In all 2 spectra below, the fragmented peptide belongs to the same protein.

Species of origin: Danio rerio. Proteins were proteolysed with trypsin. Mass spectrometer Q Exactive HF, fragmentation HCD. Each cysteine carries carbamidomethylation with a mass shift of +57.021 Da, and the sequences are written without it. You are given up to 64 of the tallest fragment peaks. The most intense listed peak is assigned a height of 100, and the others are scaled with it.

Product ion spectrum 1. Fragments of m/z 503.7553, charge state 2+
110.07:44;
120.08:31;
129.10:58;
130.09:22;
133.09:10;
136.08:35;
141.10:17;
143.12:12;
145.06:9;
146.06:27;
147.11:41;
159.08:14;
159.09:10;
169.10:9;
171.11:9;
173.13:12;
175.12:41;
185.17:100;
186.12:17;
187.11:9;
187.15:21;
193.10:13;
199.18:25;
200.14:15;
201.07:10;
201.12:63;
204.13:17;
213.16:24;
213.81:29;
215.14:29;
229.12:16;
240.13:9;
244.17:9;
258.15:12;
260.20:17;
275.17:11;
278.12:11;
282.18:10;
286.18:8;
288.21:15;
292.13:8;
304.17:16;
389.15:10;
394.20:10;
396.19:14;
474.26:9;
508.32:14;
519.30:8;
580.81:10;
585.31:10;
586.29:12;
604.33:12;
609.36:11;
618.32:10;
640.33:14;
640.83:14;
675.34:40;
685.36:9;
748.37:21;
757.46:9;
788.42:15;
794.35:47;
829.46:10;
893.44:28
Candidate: IVDCLMQK (confidence 99%)
Ion assignments:
110.07:44 <none>;
120.08:31 <none>;
129.10:58 <y1-18>;
130.09:22 <y1-17>;
133.09:10 <none>;
136.08:35 <none>;
141.10:17 <none>;
143.12:12 <none>;
145.06:9 <none>;
146.06:27 <none>;
147.11:41 <y1>;
159.08:14 <none>;
159.09:10 <none>;
169.10:9 <none>;
171.11:9 <none>;
173.13:12 <none>;
175.12:41 <none>;
185.17:100 <a2>;
186.12:17 <none>;
187.11:9 <none>;
187.15:21 <none>;
193.10:13 <none>;
199.18:25 <none>;
200.14:15 <none>;
201.07:10 <none>;
201.12:63 <none>;
204.13:17 <none>;
213.16:24 <b2>;
213.81:29 <none>;
215.14:29 <none>;
229.12:16 <none>;
240.13:9 <none>;
244.17:9 <none>;
258.15:12 <y2-17>;
260.20:17 <none>;
275.17:11 <y2>;
278.12:11 <none>;
282.18:10 <none>;
286.18:8 <none>;
288.21:15 <none>;
292.13:8 <none>;
304.17:16 <none>;
389.15:10 <internal DCL>;
394.20:10 <none>;
396.19:14 <none>;
474.26:9 <none>;
508.32:14 <none>;
519.30:8 <y4>;
580.81:10 <none>;
585.31:10 <none>;
586.29:12 <none>;
604.33:12 <none>;
609.36:11 <none>;
618.32:10 <none>;
640.33:14 <none>;
640.83:14 <none>;
675.34:40 <none>;
685.36:9 <none>;
748.37:21 <none>;
757.46:9 <none>;
788.42:15 <none>;
794.35:47 <y6>;
829.46:10 <none>;
893.44:28 <none>

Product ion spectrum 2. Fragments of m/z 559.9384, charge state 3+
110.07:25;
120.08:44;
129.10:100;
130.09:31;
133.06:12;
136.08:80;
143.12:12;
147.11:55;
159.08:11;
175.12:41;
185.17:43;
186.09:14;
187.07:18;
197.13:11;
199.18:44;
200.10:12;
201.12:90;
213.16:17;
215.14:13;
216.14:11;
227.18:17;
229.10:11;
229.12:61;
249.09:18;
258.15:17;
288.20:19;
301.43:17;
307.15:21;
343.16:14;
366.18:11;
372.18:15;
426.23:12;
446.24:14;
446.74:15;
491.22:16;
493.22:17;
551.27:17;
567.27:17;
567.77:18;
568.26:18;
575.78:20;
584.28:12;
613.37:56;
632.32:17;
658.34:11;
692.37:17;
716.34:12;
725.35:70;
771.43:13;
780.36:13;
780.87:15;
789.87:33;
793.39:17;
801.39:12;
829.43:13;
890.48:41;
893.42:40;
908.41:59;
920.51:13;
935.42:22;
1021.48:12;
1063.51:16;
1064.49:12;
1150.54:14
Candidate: VEGELSKEEQELCK (confidence 99%)
Ion assignments:
110.07:25 <none>;
120.08:44 <none>;
129.10:100 <y1-18>;
130.09:31 <y1-17>;
133.06:12 <none>;
136.08:80 <none>;
143.12:12 <none>;
147.11:55 <y1>;
159.08:11 <none>;
175.12:41 <none>;
185.17:43 <none>;
186.09:14 <none>;
187.07:18 <none>;
197.13:11 <none>;
199.18:44 <none>;
200.10:12 <none>;
201.12:90 <a2>;
213.16:17 <none>;
215.14:13 <none>;
216.14:11 <none>;
227.18:17 <none>;
229.10:11 <none>;
229.12:61 <b2>;
249.09:18 <none>;
258.15:17 <a3>;
288.20:19 <none>;
301.43:17 <none>;
307.15:21 <y2>;
343.16:14 <none>;
366.18:11 <none>;
372.18:15 <none>;
426.23:12 <none>;
446.24:14 <none>;
446.74:15 <none>;
491.22:16 <none>;
493.22:17 <none>;
551.27:17 <none>;
567.27:17 <y9-17^2>;
567.77:18 <y9-17^2+i>;
568.26:18 <none>;
575.78:20 <y9^2>;
584.28:12 <none>;
613.37:56 <none>;
632.32:17 <y10^2>;
658.34:11 <none>;
692.37:17 <none>;
716.34:12 <y12-18^2>;
725.35:70 <y12^2>;
771.43:13 <none>;
780.36:13 <none>;
780.87:15 <y13-18^2>;
789.87:33 <y13^2>;
793.39:17 <none>;
801.39:12 <none>;
829.43:13 <none>;
890.48:41 <none>;
893.42:40 <none>;
908.41:59 <none>;
920.51:13 <none>;
935.42:22 <y7>;
1021.48:12 <none>;
1063.51:16 <y8>;
1064.49:12 <none>;
1150.54:14 <y9>

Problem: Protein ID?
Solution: Uncharacterized protein ces2b (ces2b, A0A8M9PZ17).